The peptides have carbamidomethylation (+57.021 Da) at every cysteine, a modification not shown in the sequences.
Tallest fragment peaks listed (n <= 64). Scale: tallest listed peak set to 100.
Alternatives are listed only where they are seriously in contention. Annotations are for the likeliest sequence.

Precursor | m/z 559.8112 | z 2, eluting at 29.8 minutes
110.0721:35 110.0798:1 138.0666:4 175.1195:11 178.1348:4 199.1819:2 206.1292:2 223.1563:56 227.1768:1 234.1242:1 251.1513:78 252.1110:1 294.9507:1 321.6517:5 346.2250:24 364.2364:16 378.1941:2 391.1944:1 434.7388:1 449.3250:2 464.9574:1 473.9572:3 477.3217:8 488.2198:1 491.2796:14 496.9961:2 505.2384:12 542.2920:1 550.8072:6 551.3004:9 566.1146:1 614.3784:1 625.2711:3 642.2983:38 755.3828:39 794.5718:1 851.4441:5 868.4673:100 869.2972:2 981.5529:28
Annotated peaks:
175.1195: y1 +R
391.1944: y3 +SE
505.2384: y4 +N
642.2983: y5 +H
321.6517: y5(2+)
755.3828: y6 +I
378.1941: y6(2+)
868.4673: y7 +L
434.7388: y7(2+)
981.5529: y8 +L
491.2796: y8(2+)
251.1513: b2 +HL
364.2364: b3 +L
477.3217: b4 +I
614.3784: b5 +H
625.2711: y5-NH3
851.4441: y7-NH3
346.2250: b3-H2O
223.1563: a2
449.3250: a4
550.8072: precursor-H2O(2+)
551.3004: precursor-NH3(2+)
199.1819: internal LL-CO
227.1768: internal LL
252.1110: internal HN
110.0721: imm. H
Match: HLLIHNSER, probability 99%
PTMs: none; Molecular formula: C48H79N17O14; Theoretical neutral mass: 1117.5992 Da; Mass error: +7.7 ppm; Explained intensity: 95%; Protein: PR domain zinc finger protein 5 (PRDM5, Q9NQX1); Location: 422-430; Stretches of unproven order: S7-E8

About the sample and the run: The sample originates from Homo sapiens. Proteolytic enzyme: trypsin. Fragmentation used: HCD.